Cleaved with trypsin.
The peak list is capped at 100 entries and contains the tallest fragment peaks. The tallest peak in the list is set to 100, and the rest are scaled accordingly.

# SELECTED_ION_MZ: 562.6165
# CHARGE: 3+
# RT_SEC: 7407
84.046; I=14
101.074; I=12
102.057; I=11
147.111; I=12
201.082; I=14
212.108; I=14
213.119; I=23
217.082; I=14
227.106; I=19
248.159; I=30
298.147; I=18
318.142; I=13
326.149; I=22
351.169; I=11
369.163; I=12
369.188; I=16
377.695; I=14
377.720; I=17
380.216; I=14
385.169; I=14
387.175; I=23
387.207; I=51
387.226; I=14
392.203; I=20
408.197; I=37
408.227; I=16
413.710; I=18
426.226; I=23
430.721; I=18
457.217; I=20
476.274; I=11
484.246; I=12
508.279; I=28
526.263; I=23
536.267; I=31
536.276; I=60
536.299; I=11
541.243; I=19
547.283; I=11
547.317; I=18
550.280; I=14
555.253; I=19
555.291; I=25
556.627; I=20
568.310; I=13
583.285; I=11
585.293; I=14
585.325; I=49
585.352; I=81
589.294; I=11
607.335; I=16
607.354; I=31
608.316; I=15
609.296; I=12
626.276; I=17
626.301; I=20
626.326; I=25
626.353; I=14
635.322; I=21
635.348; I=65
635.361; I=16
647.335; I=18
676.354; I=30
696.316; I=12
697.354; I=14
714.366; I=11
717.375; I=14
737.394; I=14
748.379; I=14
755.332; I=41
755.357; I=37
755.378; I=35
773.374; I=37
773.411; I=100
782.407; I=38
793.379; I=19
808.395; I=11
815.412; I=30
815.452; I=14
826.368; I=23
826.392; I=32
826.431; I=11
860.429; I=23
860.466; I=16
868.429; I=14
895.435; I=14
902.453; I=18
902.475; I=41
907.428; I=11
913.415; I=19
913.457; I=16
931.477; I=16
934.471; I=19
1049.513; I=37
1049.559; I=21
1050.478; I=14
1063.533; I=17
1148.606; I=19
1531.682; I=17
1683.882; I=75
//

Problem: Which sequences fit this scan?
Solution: KEEPAAEASPEAVETK
Certainty: very strong

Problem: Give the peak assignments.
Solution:
84.046 → imm E-H2O
102.057 → imm E
147.111 → y1
248.159 → y2
369.188 → b3-H2O
385.169 → int EASP
387.175 → b3
387.207 → y7++
413.710 → b8++
430.721 → y8++
457.217 → b9++
476.274 → y4
484.246 → b4
547.317 → y5
555.291 → b5
556.627 → parent-H2O+++
608.316 → b6-H2O
609.296 → b6-NH3
626.326 → b6
676.354 → y6
755.357 → b7
755.378 → y7-H2O
773.411 → y7
808.395 → b8-H2O
826.392 → b8
860.429 → y8
895.435 → b9-H2O
913.415 → b9
913.457 → y9-H2O
931.477 → y9

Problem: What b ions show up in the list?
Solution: b3, b4, b5, b6, b7, b8 and b9.

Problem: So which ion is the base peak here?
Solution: Ion y7 is the peak at m/z 773.411: the last 7 residues (PEAVETK), charge 1+.

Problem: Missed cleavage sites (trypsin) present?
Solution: The peptide has 1, after K1.

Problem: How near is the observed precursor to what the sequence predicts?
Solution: Using the theoretical m/z of 562.6125, one obtains an error of +7.2 ppm.